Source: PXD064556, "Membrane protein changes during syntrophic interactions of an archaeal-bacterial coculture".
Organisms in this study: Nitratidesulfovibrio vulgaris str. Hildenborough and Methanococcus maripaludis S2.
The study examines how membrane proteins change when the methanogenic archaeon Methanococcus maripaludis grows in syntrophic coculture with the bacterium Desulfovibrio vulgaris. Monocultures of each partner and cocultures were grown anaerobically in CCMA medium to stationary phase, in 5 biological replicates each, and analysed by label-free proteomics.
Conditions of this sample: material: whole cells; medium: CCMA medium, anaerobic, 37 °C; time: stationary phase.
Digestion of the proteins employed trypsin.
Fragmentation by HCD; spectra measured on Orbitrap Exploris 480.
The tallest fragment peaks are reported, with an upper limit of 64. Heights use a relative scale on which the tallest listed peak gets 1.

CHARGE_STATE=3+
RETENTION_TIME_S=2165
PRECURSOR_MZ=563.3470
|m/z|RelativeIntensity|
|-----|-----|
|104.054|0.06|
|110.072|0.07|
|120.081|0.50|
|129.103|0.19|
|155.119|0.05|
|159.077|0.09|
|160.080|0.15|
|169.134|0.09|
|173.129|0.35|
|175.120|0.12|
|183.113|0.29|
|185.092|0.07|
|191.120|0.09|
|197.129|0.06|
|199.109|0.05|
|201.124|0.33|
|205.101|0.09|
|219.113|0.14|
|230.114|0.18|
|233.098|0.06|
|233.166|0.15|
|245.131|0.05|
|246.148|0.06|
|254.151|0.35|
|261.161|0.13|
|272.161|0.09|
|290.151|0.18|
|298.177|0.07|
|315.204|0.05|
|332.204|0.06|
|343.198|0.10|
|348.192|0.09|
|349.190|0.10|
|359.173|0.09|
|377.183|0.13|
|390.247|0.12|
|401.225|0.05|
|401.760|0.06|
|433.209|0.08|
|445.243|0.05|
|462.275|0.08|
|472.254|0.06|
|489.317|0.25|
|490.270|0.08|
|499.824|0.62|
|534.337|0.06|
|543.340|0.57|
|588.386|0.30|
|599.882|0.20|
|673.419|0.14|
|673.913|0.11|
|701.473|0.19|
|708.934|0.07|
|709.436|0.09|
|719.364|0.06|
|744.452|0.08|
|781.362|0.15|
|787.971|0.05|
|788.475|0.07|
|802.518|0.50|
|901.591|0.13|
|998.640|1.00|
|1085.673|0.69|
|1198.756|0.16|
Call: LSAAFLSPVTLVVSKR, 0.99
Modified residues: none | Precursor mass error: +9.4 ppm | Backbone bonds with an ion: 14 of 15 | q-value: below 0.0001 | From protein: ATPase, histidine kinase-, DNA gyrase B-, and HSP90-like domain protein (DVU_1747, Q72B89) | Protein positions: 109-124 | Protein's organism: Nitratidesulfovibrio vulgaris | Neutral mass: 1687.019 Da
Interpreted peaks: y1+ (175.120), y3+ (390.247), y4+ (489.317), y5+ (588.386), y6+ (701.473), y7+ (802.518), y7++ (401.760), y8+ (901.591), y9+ (998.640), y9++ (499.824), y10+ (1085.673), y10++ (543.340), y11+ (1198.756), y11++ (599.882), y12++ (673.419), y13++ (708.934), y14++ (744.452), y15++ (787.971), b2+ (201.124), b3+ (272.161), b4+ (343.198), b5+ (490.270), y10-H2O++ (534.337), b2-H2O+ (183.113), b3-H2O+ (254.151), b5-H2O+ (472.254), a2+ (173.129), a4+ (315.204), a5+ (462.275), internal-SA (159.077), internal-PV-CO (169.134), internal-SP (185.092), internal-AF-CO (191.120), internal-PV (197.129), internal-AF (219.113), internal-SAA (230.114), internal-FL-CO (233.166), internal-FL (261.161), internal-AAF (290.151), internal-LSP (298.177), internal-FLS (348.192), internal-SAAF (377.183), internal-FLSP (445.243), imm F (120.081), y13++ isotope (709.436), y15++ isotope (788.475)